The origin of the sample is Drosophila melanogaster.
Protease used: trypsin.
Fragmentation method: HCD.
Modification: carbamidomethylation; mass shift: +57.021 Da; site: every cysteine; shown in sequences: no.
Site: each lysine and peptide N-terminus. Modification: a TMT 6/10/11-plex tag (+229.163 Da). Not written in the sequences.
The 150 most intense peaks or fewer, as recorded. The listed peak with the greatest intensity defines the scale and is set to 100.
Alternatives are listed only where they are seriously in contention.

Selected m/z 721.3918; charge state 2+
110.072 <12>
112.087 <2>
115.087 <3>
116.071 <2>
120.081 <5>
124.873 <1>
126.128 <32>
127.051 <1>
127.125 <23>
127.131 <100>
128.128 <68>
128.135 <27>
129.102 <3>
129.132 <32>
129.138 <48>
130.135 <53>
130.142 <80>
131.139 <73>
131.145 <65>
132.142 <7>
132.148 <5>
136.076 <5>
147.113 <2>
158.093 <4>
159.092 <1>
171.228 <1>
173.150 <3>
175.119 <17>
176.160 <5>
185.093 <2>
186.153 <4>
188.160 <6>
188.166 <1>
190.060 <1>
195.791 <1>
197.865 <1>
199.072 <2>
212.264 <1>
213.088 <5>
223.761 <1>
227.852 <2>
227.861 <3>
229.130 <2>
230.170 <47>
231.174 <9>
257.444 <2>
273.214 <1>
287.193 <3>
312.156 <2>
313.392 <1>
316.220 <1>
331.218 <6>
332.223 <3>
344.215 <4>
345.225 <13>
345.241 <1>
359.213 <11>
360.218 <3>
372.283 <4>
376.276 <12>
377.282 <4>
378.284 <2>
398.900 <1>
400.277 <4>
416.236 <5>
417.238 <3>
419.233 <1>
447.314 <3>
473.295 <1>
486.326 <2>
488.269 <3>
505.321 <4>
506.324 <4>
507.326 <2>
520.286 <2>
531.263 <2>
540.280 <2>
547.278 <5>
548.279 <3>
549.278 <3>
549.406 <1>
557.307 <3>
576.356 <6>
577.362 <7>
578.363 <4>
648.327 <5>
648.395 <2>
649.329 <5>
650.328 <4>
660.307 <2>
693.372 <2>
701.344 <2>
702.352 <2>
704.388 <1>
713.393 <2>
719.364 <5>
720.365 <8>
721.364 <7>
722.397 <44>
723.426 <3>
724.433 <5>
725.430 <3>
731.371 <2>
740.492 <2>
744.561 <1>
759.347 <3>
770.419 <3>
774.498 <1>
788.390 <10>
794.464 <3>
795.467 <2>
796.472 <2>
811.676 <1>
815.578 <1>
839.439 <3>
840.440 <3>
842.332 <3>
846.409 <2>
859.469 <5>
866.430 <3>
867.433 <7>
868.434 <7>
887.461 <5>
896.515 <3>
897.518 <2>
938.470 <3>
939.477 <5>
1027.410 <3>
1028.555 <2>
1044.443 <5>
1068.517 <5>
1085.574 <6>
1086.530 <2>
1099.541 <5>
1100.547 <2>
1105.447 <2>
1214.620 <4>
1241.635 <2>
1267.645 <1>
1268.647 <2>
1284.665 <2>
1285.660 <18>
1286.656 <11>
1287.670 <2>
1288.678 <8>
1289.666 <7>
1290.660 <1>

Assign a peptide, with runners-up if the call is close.
1. EGMTAFAEK 99%

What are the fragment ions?
- 127.131: tag reporter
- 130.142: tag reporter
- 131.139: tag reporter
- 128.128: tag reporter
- 131.145: tag reporter
- 130.135: tag reporter
- 129.138: tag reporter
- 230.170: intact tag
- 129.132: tag reporter
- 126.128: tag reporter
- 128.135: tag reporter
- 127.125: tag reporter
- 376.276: y1
- 359.213: b1
- 231.174: intact tag isotope
- 132.142: tag reporter isotope
- 331.218: a1
- 576.356: y3
- 547.278: b3
- 416.236: b2
- 648.327: b4
- 120.081: imm F
- 719.364: b5
- 132.148: tag reporter isotope
- 377.282: y1 isotope
- 505.321: y2
- 360.218: b1 isotope
- 794.464: y5
- 723.426: y4
- 417.238: b2 isotope
- 548.279: b3 isotope
- 866.430: b6
- 701.344: b5-H2O
- 795.467: y5 isotope
- 378.284: y1 2nd isotope

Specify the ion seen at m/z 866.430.
The peak at m/z 866.430 is b6: the first 6 residues (EGMTAF), charge 1+.

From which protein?
Probable enoyl-CoA hydratase, mitochondrial (Echs1, Q7JR58), residues 279 to 287.

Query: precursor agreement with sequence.
From the calculated m/z, 721.3917, an error of +0.1 ppm follows.

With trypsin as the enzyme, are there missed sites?
No missed sites.